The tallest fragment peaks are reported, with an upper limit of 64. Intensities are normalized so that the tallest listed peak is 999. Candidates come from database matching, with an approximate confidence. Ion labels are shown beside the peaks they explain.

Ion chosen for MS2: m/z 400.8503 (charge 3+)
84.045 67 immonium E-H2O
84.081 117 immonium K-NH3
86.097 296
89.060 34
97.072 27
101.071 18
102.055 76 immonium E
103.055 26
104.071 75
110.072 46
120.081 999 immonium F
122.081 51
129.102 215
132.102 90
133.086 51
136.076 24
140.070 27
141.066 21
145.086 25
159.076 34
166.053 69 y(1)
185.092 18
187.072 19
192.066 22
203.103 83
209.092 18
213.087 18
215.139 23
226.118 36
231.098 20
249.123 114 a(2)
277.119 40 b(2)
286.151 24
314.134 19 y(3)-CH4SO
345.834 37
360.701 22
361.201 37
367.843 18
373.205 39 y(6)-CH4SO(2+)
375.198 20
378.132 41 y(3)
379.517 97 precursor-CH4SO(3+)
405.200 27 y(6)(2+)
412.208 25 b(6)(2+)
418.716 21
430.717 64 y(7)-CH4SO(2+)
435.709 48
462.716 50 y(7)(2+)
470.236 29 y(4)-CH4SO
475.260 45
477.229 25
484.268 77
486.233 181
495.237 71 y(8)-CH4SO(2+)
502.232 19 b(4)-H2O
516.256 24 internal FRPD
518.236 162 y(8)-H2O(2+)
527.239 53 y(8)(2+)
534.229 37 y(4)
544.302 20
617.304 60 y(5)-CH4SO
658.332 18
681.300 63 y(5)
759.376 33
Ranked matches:
#1 FEDKFRPDM[Oxidation], probability 99%
Modifications: oxidation on M9 | Molecular formula: C53H77N13O17S | Share of listed intensity explained: 55% | Cleavages seen: 7 of 8 | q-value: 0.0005 | Protein match: Proteasome subunit beta type-7 (PSMB7, Q99436) | Position in protein: 181-189 | Protein's organism: Homo sapiens | Residues whose order the peaks leave open: P7-D8

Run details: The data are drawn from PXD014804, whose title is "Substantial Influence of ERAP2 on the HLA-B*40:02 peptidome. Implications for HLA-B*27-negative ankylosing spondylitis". Material from Homo sapiens was analysed. The sample: strain: HMy2.C1R transfected with HLA-B*40:02; material: B lymphoblastoid cells; extract: HLA class I-bound peptides (W6/32 immunoaffinity, acid elution). Protease: none. Note that the data were acquired on Q Exactive with HCD fragmentation.